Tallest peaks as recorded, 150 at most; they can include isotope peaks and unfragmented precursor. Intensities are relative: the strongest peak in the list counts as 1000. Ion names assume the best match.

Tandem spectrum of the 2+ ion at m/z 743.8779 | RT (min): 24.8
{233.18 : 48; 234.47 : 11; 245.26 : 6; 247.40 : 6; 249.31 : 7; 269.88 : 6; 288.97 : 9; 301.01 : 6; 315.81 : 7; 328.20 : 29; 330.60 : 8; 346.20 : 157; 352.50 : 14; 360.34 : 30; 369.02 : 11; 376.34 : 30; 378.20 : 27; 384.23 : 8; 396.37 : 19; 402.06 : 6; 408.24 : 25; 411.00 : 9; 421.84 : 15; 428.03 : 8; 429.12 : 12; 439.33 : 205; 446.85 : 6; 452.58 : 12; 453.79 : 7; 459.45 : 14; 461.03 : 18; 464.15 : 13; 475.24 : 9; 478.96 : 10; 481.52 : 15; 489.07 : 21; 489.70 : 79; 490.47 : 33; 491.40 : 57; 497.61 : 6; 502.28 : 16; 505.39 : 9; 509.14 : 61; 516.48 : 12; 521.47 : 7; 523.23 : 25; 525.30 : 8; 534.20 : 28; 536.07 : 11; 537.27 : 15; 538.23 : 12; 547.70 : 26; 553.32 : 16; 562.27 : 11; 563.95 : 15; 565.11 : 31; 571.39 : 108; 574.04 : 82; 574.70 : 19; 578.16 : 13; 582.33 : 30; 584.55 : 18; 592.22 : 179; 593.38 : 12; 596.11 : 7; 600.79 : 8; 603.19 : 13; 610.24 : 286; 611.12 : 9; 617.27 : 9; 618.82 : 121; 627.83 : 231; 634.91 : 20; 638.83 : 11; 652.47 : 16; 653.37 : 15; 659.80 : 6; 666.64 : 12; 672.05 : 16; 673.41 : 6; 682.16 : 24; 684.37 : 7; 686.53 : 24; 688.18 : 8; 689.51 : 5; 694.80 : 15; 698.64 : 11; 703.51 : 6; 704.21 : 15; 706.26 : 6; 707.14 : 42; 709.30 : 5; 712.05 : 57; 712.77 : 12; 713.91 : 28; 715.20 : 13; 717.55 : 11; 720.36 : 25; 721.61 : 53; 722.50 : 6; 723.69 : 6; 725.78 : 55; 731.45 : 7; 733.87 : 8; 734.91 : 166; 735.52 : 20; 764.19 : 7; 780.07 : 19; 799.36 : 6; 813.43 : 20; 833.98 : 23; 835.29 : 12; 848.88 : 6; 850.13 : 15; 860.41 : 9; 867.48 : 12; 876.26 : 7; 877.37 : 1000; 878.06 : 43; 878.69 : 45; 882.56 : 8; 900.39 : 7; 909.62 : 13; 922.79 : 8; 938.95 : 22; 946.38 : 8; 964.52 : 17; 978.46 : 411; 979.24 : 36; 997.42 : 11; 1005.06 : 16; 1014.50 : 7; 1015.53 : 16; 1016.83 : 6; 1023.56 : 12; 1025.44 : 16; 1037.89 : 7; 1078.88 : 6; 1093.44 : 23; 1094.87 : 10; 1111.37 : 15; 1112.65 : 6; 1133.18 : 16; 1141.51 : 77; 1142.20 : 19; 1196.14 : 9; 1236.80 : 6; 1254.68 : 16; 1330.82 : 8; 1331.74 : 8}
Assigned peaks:
ion	m/z
y_1+ +K(tmt)	376.34
y_2+ +M(ox)	523.23
y_5+ +PQE	877.37
y_5++	439.33
y_6+ +T	978.46
y_6++	489.70
y_7+ +Y	1141.51
y_7++	571.39
y_8++ +L	627.83
b_2+ +TM	233.18
b_3+ +L	346.20
b_4+ +Y	509.14
b_5+ +T	610.24
y_8-H2O++	618.82
b_3-H2O+	328.20
b_5-H2O+	592.22
b_9-H2O+	1093.44
a_5+	582.33
parent-H2O++	734.91
b_5-H2O+ M+1	593.38
b_5+ M+1	611.12
Ranking:
1. TMLYTPQEM(ox)K(tmt), probability 0.99
Monoisotopic mass: 1485.7410 Da
Mass error: +0.1 ppm
Intensity explained: 62%
Bonds covered: 6 of 9

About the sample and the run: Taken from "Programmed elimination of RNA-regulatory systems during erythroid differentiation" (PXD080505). The study covers Homo sapiens and Mus musculus. The sample: material: sorted blood reticulocytes; method: TMT multiplexed, SPS-MS3 with FAIMS; fraction: BPRP fraction 12. Peptides were generated by digestion with trypsin. Acquired with CID fragmentation. Low-resolution MS/MS; allow 0.5 m/z on fragment masses.